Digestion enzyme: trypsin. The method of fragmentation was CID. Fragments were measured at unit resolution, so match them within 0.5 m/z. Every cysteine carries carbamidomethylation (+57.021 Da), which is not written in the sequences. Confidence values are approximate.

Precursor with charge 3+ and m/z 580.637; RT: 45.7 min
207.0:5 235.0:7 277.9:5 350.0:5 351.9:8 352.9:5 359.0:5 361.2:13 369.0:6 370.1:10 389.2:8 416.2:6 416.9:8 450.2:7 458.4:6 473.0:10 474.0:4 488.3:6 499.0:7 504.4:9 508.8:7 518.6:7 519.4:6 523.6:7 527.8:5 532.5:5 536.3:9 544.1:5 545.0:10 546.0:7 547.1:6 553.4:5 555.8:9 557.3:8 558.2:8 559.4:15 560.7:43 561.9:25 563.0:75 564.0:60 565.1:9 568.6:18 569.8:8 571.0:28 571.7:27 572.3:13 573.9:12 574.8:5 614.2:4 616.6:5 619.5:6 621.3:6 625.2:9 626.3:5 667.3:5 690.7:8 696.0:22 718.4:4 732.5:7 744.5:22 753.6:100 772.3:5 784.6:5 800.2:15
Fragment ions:
ion	m/z
y4	458.4
y5	621.3
y10(2+)	559.4
y12(2+)	667.3
y13(2+)	696.0
y14(2+)	753.6
y15(3+)	557.3
b2	235.0
b11(2+)	560.7
y14-H2O(2+)	744.5
b4-H2O	389.2
Putative peptide: AYDGTDASKPIYVAIR
Reliability: 0.99
PTMs: none; Elemental formula: C78H122N20O25; Bond coverage: 7 of 15; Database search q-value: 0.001; Measured neutral mass: 1738.889 Da